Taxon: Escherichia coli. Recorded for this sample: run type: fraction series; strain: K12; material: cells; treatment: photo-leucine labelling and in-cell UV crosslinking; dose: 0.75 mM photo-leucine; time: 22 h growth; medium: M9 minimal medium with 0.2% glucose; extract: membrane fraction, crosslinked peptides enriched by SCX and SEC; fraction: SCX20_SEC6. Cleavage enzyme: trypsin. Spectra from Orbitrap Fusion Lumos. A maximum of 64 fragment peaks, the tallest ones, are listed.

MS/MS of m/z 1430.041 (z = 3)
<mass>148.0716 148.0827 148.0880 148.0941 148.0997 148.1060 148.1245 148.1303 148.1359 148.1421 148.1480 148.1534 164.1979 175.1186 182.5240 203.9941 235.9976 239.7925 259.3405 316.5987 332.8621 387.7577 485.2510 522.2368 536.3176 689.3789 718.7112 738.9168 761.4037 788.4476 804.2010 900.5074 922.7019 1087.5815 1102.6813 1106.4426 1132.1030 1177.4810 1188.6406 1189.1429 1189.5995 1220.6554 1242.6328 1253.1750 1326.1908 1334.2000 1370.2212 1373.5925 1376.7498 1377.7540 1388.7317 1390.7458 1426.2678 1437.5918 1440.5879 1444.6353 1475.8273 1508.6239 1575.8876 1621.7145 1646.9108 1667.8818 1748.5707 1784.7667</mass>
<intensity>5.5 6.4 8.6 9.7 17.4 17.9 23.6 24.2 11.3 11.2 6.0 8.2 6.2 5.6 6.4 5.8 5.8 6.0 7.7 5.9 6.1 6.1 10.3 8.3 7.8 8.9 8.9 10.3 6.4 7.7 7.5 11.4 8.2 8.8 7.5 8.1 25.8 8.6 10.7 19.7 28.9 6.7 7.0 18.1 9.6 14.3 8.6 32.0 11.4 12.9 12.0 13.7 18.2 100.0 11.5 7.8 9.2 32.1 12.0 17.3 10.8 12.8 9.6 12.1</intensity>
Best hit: KLEEHGALANTIVVVATASESAALQYLAPYAGC(+57.02)AM(+15.99)GEYFR
Conf.: 90%
Mods: carbamidomethylation on C33 and oxidation on M35 | Share of listed intensity explained: 47% | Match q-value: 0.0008 | Protein: ATP synthase subunit alpha (atpA, P0ABB2) | Taxon: Escherichia coli | Order not shown by the fragments: K1-V13, V15-A23, P29-Y30, G32-E37, Y38-F39
Fragment assignments: 175.1186 -> y1; 485.2510 -> y3; 900.5074 -> b18-H2O++; 1087.5815 -> b22-H2O++; 1106.4426 -> y9; 1132.1030 -> b23++; 1177.4810 -> y10; 1188.6406 -> b24++; 1189.1429 -> b24++ M+1; 1334.2000 -> b26++; 1373.5925 -> y12-CH4SO; 1376.7498 -> b13; 1377.7540 -> b13 M+1; 1390.7458 -> b27++; 1426.2678 -> b28++; 1437.5918 -> y12; 1444.6353 -> y13-CH4SO; 1475.8273 -> b14; 1508.6239 -> y13; 1621.7145 -> y14; 1784.7667 -> y15